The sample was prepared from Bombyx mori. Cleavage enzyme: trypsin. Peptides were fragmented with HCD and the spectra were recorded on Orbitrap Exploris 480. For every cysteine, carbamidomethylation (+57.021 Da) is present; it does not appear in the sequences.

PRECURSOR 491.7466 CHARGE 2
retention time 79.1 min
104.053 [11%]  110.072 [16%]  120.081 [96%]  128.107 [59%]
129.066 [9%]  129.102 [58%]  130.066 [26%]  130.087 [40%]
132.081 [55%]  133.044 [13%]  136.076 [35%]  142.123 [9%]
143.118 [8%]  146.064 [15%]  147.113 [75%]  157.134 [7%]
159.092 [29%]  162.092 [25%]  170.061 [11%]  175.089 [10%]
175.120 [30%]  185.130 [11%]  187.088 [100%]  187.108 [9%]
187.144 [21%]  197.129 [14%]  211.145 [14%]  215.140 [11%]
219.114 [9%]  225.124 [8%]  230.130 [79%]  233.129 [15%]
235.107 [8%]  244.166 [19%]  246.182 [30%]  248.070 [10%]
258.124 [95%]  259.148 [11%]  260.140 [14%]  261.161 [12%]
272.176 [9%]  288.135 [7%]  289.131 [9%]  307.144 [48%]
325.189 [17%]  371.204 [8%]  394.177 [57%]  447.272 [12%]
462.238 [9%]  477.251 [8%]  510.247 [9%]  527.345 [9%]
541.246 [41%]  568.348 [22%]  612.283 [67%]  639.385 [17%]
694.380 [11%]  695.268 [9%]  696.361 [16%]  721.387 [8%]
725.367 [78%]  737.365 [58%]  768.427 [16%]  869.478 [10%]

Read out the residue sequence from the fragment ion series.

The precursor is at m/z 491.7466, its charge is 2+, and its neutral mass is 981.479 Da.

y-ion series, C-terminus onward, starting at 19.018 (water plus a proton):
y1 147.113: +128.095 = K
y2 307.144: +160.031 = C(+57.02)
y3 394.177: +87.033 = S
y4 541.246: +147.069 = F
y5 612.283: +71.037 = A
y6 725.367: +113.084 = L/I
What remains between the final y ion and the whole peptide (MH+)? 257.12 = a gap that fits A + W, or E + K, or E + Q (order open)

That gives (257.12 Da)LAFSCK; these steps do not settle the rest. I and L are not distinguished.

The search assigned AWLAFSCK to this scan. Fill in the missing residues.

- AW: calculated 257.116, observed 257.12
The peptide's calculated mass is 981.474 Da.

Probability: 0.99
Annotated peaks:
- 120.081: imm(F)
- 129.102: y1-H2O
- 130.087: y1-NH3
- 133.044: imm(C(cam))
- 147.113: y1
- 157.134: internal LA-CO
- 159.092: imm(W)
- 185.130: internal LA
- 219.114: internal AF
- 230.130: a2
- 235.107: internal FS
- 248.070: internal SC
- 258.124: b2
- 307.144: y2
- 394.177: y3
- 541.246: y4
- 612.283: y5
- 725.367: y6